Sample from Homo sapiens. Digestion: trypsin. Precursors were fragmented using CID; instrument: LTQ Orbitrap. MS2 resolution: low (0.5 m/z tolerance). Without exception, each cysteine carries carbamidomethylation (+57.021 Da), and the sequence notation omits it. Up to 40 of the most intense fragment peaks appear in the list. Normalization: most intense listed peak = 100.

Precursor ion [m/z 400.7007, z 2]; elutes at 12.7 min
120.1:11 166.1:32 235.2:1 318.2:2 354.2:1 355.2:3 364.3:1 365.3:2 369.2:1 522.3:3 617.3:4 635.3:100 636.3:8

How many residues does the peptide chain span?
Residues: 7.

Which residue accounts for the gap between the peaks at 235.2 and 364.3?
Observed difference: 129.1. Matching residue: glutamate (E). Residue mass: 129.0.

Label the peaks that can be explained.
  166.1 y1
  235.2 b2
  364.3 b3
  522.3 b5
  635.3 b6
  318.2 y3-H2O
  617.3 b6-H2O
  120.1 immonium F
  636.3 b6 isotope

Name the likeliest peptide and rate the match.
HPETGLF 98%

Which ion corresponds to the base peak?
The peak at m/z 635.3 comes from b6, that is, the first 6 residues (HPETGL), charge 1+.

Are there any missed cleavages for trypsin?
No missed sites.

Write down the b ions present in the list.
b2, b3, b5 and b6.

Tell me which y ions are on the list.
y1.